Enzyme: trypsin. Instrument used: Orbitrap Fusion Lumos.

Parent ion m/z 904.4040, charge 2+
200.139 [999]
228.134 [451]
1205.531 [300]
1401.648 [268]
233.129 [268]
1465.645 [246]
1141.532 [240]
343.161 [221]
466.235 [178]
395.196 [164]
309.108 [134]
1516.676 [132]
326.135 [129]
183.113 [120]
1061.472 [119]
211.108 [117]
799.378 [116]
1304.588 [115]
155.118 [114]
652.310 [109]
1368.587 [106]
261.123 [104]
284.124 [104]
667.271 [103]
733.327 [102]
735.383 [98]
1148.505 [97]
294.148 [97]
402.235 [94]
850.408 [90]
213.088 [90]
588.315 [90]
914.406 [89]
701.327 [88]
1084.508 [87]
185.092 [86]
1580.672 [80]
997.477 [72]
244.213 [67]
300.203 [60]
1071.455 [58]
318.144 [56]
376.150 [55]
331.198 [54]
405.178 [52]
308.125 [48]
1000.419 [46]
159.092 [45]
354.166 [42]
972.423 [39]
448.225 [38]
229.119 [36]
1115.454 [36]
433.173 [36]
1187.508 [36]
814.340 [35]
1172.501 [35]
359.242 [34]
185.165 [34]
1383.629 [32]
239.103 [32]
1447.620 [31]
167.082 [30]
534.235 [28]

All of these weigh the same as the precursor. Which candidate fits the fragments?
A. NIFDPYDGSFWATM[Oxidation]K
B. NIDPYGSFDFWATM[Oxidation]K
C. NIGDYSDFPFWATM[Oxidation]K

The answer is B. The b and y ions that match come to 7 for A, 15 for B and 7 for C.

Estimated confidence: 99%
Peak labels: 159.092 is imm W, 185.092 is internal DP-CO, 200.139 is a2, 211.108 is b2-NH3, 213.088 is internal DP, 228.134 is b2, 229.119 is internal ID, 233.129 is internal PY-CO, 261.123 is internal PY, 294.148 is y2, 308.125 is internal YGS, 318.144 is internal PYG, 326.135 is b3-NH3, 331.198 is y3-CH4SO, 343.161 is b3, 376.150 is internal DPY, 395.196 is y3, 402.235 is y4-CH4SO, 405.178 is internal PYGS, 433.173 is internal DPYG, 448.225 is y4-H2O, 466.235 is y4, 588.315 is y5-CH4SO, 652.310 is y5, 667.271 is internal PYGSFD, 701.327 is y12-CH4SO^2, 733.327 is y12^2, 735.383 is y6-CH4SO, 799.378 is y6, 850.408 is y7-CH4SO, 914.406 is y7, 997.477 is y8-CH4SO, 1061.472 is y8, 1084.508 is y9-CH4SO, 1141.532 is y10-CH4SO, 1148.505 is y9, 1187.508 is y10-H2O, 1205.531 is y10, 1304.588 is y11-CH4SO, 1368.587 is y11, 1401.648 is y12-CH4SO, 1465.645 is y12, 1516.676 is y13-CH4SO, 1580.672 is y13